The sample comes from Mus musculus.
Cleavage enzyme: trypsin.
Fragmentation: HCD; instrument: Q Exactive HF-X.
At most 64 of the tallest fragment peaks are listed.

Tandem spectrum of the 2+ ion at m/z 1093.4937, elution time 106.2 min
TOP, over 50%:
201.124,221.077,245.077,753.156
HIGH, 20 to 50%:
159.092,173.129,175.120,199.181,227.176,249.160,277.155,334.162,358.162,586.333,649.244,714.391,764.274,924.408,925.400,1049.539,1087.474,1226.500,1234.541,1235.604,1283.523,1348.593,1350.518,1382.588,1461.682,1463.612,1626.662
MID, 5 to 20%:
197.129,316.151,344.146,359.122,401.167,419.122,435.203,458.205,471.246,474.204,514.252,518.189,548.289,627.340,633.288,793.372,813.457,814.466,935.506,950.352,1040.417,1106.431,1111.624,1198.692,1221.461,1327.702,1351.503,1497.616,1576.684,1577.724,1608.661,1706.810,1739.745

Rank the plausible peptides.
YLPDGSYEDWGVDELIISD
Est. probability: 99%
Also possible: none in contention

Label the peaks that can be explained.
159.092 immonium W
221.077 y2
249.160 a2
277.155 b2
316.151 y3-H2O
334.162 y3
344.146 internal VDE
358.162 internal DEL
401.167 internal GVDE
458.205 internal DWGV
471.246 internal DELI
633.288 b6
649.244 internal PDGSYE
925.400 b8
1040.417 b9
1226.500 b10
1283.523 b11
1382.588 b12
1497.616 b13
1608.661 b14-H2O
1626.662 b14
1739.745 b15

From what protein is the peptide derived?
DNA-directed RNA polymerases I, II, and III subunit RPABC2 (Polr2f, P61219), residues 109 to 127.

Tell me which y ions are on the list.
y2 and y3.